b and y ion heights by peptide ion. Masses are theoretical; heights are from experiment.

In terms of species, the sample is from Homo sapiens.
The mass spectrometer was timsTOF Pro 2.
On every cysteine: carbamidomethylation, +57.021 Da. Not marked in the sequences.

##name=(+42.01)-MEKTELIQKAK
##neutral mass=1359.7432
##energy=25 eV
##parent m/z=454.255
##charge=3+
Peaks
218.150 / 0.08 [y2]
294.197 / 0.21 [y5++]
303.101 / 0.18 [b2]
346.245 / 0.13 [y3]
350.739 / 0.15 [y6++]
387.689 / 0.15 [b6++]
431.196 / 0.24 [b3]
444.231 / 0.13 [b7++]
465.785 / 0.15 [y8++]
474.303 / 1.00 [y4]
529.832 / 0.42 [y9++]
532.244 / 0.29 [b4]
587.388 / 0.78 [y5]
594.353 / 0.97 [y10++]
607.826 / 0.11 [b10++]
661.286 / 0.80 [b5]
700.472 / 0.12 [y6]
774.370 / 0.50 [b6]
829.514 / 0.26 [y7]
887.454 / 0.13 [b7]
930.562 / 0.29 [y8]

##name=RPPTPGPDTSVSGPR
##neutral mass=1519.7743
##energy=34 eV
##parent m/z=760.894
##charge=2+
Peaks
703.373 / 0.54 [y7]
703.389 / 1.00 [b7]
818.400 / 0.50 [y8]
818.416 / 0.48 [b8]
1069.527 / 0.76 [y11]
1364.680 / 0.87 [y14]

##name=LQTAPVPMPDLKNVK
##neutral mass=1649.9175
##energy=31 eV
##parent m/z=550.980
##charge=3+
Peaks
242.150 / 0.18 [b2]
301.205 / 0.15 [y5++]
343.198 / 0.21 [b3]
360.224 / 0.12 [y3]
407.245 / 0.30 [y7++]
414.235 / 0.11 [b4]
472.765 / 0.12 [y8++]
488.319 / 0.30 [y4]
511.287 / 0.15 [b5]
521.292 / 0.52 [y9++]
570.826 / 0.11 [y10++]
601.403 / 0.13 [y5]
610.356 / 0.43 [b6]
619.352 / 0.21 [y11++]
654.871 / 0.13 [y12++]
705.395 / 0.11 [y13++]
707.409 / 0.07 [b7]
716.430 / 0.26 [y6]
769.424 / 0.08 [y14++]
813.483 / 1.00 [y7]
838.449 / 0.04 [b8]
944.523 / 0.13 [y8]
1041.576 / 0.68 [y9]
1140.645 / 0.09 [y10]
1237.697 / 0.06 [y11]
1308.734 / 0.04 [y12]

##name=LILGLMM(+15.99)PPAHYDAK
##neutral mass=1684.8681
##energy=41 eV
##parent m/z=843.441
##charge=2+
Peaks
227.175 / 1.00 [b2]
397.281 / 0.09 [b4]
496.240 / 0.09 [y4]
641.405 / 0.47 [b6]
704.336 / 0.36 [y6]
788.441 / 0.54 [b7]
801.389 / 0.57 [y7]
898.442 / 0.64 [y8]
1045.477 / 0.42 [y9]
1176.518 / 0.46 [y10]

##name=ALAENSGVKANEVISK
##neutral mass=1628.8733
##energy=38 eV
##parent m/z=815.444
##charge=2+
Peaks
234.145 / 0.45 [y2]
347.229 / 0.15 [y3]
385.208 / 0.17 [b4]
446.297 / 1.00 [y4]
499.251 / 0.15 [b5]
575.340 / 0.44 [y5]
586.283 / 0.07 [b6]
689.383 / 0.43 [y6]
742.373 / 0.40 [b8]
760.420 / 0.30 [y7]
888.515 / 0.22 [y8]
941.505 / 0.14 [b10]
987.583 / 0.18 [y9]
1044.605 / 0.51 [y10]
1131.637 / 0.27 [y11]
1184.591 / 0.59 [b12]
1245.680 / 0.16 [y12]
1283.659 / 0.18 [b13]
1396.743 / 0.20 [b14]

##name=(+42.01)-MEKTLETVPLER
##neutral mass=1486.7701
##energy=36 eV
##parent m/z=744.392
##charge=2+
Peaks
303.101 / 0.31 [b2]
304.162 / 0.62 [y2]
431.196 / 0.60 [b3]
514.298 / 0.31 [y4]
532.244 / 0.56 [b4]
613.367 / 0.58 [y5]
645.328 / 0.07 [b5]
714.414 / 0.85 [y6]
774.370 / 0.07 [b6]
843.457 / 1.00 [y7]
875.418 / 0.28 [b7]
956.541 / 0.79 [y8]
974.486 / 0.31 [b8]
1057.589 / 0.70 [y9]
1184.623 / 0.15 [b10]
1185.684 / 0.27 [y10]
1314.726 / 0.07 [y11]

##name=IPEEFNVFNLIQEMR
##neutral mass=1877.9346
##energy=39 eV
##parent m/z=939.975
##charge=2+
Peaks
306.159 / 0.71 [y2]
435.202 / 0.14 [y3]
469.229 / 0.68 [b4]
563.261 / 1.00 [y4]
616.298 / 0.34 [b5]
789.429 / 0.29 [y6]
829.409 / 0.45 [b7]
903.472 / 0.95 [y7]
1050.540 / 0.47 [y8]
1263.651 / 0.33 [y10]
1316.688 / 0.13 [b11]

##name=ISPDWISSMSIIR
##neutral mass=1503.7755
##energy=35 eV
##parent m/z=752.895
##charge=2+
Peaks
413.203 / 0.13 [b4]
488.319 / 0.33 [y4]
599.282 / 0.27 [b5]
619.360 / 0.38 [y5]
706.392 / 0.31 [y6]
712.366 / 0.31 [b6]
793.424 / 1.00 [y7]
906.508 / 0.39 [y8]
1017.471 / 0.23 [b9]
1092.587 / 0.34 [y9]
1104.503 / 0.06 [b10]
1207.614 / 0.39 [y10]
1217.587 / 0.12 [b11]
1304.667 / 0.26 [y11]
1391.699 / 0.26 [y12]

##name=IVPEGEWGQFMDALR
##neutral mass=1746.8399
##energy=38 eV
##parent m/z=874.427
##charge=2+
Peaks
439.255 / 0.55 [b4]
474.267 / 0.50 [y4]
496.277 / 1.00 [b5]
605.308 / 0.50 [y5]
625.319 / 0.10 [b6]
811.398 / 0.56 [b7]
868.420 / 0.67 [b8]
880.435 / 0.50 [y7]
937.456 / 0.63 [y8]
1123.535 / 0.11 [y9]
1252.578 / 0.47 [y10]
1309.599 / 0.39 [y11]
1438.642 / 0.10 [y12]

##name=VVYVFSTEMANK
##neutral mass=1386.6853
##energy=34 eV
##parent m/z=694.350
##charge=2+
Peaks
332.193 / 0.38 [y3]
362.207 / 1.00 [b3]
461.276 / 0.20 [b4]
463.233 / 0.19 [y4]
592.276 / 0.08 [y5]
693.324 / 0.58 [y6]
695.376 / 0.48 [b6]
780.356 / 0.52 [y7]
927.424 / 0.29 [y8]
1026.492 / 0.36 [y9]
1189.556 / 0.38 [y10]

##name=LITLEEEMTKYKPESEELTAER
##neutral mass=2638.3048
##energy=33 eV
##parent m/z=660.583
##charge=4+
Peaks
227.175 / 0.33 [b2]
375.199 / 0.35 [y3]
476.246 / 0.35 [y4]
532.249 / 1.00 [y9++]
580.775 / 0.82 [y10++]
589.330 / 0.39 [y5]
676.344 / 0.71 [b11++]
718.373 / 0.46 [y6]
790.402 / 0.37 [y13++]
840.926 / 0.42 [y14++]
847.416 / 0.29 [y7]
906.446 / 0.22 [y15++]
934.448 / 0.40 [y8]
959.475 / 0.16 [b8]
970.967 / 0.58 [y16++]
1035.488 / 0.50 [y17++]
1100.010 / 0.68 [y18++]
1160.543 / 0.40 [y10]
1288.638 / 0.49 [y11]
1451.701 / 0.15 [y12]